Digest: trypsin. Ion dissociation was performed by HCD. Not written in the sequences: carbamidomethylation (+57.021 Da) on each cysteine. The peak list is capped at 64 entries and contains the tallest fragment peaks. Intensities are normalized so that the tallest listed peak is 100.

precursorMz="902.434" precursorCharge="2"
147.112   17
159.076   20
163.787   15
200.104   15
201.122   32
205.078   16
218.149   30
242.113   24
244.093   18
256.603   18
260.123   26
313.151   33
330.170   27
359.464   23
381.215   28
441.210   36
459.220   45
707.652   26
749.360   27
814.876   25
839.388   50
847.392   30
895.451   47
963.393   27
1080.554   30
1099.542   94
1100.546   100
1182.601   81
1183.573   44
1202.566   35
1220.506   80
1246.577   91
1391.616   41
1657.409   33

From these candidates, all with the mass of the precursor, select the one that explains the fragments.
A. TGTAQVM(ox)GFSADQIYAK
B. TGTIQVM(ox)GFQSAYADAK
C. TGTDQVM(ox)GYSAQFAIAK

Candidate A: TGTAQVM(ox)GFSADQIYAK. Matched ions (b and y): 9 for A, 4 for B and 5 for C.

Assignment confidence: 99%
Ion assignments: y1 (147.11), y2 (218.15), y3 (381.22), y8 (895.45), y10 (1099.54), y11 (1246.58), b2 (159.08), b3 (260.12), b5 (459.22), y2-NH3 (201.12), y15-NH3++ (814.88), b3-H2O (242.11), b4-H2O (313.15), b5-H2O (441.21), int AQ (200.10), int DQ (244.09), y10 M+1 (1100.55)